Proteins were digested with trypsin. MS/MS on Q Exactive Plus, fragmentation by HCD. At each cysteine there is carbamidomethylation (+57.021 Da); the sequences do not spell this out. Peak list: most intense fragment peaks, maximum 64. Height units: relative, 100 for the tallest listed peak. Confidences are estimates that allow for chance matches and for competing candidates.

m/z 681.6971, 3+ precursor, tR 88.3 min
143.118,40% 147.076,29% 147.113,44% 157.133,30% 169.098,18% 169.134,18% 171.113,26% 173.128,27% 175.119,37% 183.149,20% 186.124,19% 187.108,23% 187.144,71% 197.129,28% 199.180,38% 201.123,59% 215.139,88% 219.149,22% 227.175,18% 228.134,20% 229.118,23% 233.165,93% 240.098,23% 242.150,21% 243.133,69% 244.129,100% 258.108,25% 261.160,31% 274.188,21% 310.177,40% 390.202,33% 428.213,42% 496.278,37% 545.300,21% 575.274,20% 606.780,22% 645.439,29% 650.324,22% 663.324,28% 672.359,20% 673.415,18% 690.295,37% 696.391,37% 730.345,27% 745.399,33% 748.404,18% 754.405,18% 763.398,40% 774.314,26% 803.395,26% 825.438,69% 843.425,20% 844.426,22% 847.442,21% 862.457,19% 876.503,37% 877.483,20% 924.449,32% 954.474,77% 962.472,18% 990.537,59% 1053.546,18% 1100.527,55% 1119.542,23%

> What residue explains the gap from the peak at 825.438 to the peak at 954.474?
Delta = 129.036; match: glutamate (E) (residue mass 129.043).

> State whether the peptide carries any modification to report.
None to report.

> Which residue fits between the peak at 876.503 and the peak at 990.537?
The gap is 114.034, which matches asparagine (N), residue mass 114.043.

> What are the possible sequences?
{"AVLNHDLLNVEESLSVYK": 0.99}

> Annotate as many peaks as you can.
143.118 (a2), 147.076 (y2-NH3^2), 147.113 (y1), 171.113 (b2), 310.177 (y2), 496.278 (y4), 545.300 (b10^2), 650.324 (b6), 696.391 (y6), 745.399 (b7-H2O), 763.398 (b7), 825.438 (y7), 876.503 (b8), 954.474 (y8), 990.537 (b9), 1053.546 (y9)

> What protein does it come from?
Ankyrin repeat protein 1 (GL50803_0016915, A8B9H3, Giardia intestinalis), residues 12 to 29.